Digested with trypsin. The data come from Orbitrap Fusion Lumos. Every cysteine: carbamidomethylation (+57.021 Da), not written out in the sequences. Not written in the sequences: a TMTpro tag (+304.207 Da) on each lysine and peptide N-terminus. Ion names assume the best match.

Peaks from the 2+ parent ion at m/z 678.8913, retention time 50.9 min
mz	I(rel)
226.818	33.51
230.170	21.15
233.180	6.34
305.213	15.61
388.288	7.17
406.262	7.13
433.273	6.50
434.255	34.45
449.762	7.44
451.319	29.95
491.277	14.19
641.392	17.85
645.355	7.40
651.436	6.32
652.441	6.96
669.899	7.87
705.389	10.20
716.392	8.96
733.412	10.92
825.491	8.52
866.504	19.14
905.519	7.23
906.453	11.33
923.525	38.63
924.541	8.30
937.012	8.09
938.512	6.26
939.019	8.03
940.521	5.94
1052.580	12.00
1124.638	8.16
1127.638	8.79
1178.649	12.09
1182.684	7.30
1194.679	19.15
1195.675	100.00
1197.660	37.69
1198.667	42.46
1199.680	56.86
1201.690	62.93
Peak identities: 451.319 (y1), 641.392 (y2), 866.504 (y5), 923.525 (y6), 434.255 (b1), 491.277 (b2), 645.355 (b4), 716.392 (b5), 906.453 (b6), 406.262 (a1), 305.213 (tag ion)
Putative IDs:
* EGPGAW(kyn)K (prob. 0.90)
Modifications: oxidation to kynurenine on W6
Elemental formula: C49[13C]14H99N11[15N]4O17
Theoretical neutral mass: 1355.7694 Da
Precursor error: -1.0 ppm
Intensity explained: 27%
Cleavages seen: 5 of 6
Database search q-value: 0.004
Protein match: Tail-specific protease (prc, Q6MP94)
Precursor neutral mass: 1355.768 Da
Residues whose order the peaks leave open: P3-G4